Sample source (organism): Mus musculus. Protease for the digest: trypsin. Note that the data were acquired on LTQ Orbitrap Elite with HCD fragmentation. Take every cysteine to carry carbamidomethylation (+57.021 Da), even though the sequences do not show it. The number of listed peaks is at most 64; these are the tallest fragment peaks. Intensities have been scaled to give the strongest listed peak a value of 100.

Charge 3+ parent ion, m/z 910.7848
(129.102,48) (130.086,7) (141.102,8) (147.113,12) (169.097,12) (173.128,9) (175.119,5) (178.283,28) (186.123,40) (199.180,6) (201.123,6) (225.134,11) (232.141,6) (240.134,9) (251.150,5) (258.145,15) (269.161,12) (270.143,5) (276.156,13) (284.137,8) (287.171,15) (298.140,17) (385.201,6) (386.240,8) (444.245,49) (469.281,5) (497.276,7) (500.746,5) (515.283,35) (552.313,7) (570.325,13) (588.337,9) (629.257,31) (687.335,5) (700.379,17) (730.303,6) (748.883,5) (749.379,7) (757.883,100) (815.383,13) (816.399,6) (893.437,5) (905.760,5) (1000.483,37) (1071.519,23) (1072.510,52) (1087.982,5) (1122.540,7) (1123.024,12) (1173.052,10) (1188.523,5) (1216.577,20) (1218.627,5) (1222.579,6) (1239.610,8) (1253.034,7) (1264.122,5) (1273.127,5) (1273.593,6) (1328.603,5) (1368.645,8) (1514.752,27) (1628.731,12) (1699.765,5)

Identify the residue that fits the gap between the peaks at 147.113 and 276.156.
The match is glutamate (E): gap 129.043, residue mass 129.043.

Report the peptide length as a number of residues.
25 residues in total.

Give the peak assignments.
{"129.102": "y1-H2O", "130.086": "y1-NH3", "147.113": "y1", "169.097": "b2-NH3", "173.128": "int(TV-CO)", "186.123": "b2", "201.123": "int(TV)", "240.134": "int(APA)", "258.145": "y5(2+)", "269.161": "b3-H2O", "270.143": "b3-NH3", "276.156": "y2", "284.137": "int(PW)", "287.171": "b3", "298.140": "int(PAE)", "386.240": "b4", "444.245": "y4", "469.281": "b5-H2O", "497.276": "y5-H2O", "515.283": "y5", "570.325": "b6-H2O", "588.337": "b6", "629.257": "int(PWTED)", "687.335": "y7", "700.379": "int(PRLFAD)", "748.883": "y14-H2O(2+)", "749.379": "y14-NH3(2+)", "757.883": "y14(2+)", "815.383": "y8", "1122.540": "y20(2+)", "1173.052": "y21(2+)", "1216.577": "b11", "1222.579": "y22(2+)", "1264.122": "y23-H2O(2+)", "1273.127": "y23(2+)", "1514.752": "y14"}

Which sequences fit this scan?
GKTVTTPWTEDPRLFADQGDAPAEK (confidence 99%)

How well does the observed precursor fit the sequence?
With a calculated m/z of 910.7838, the error comes to +1.1 ppm.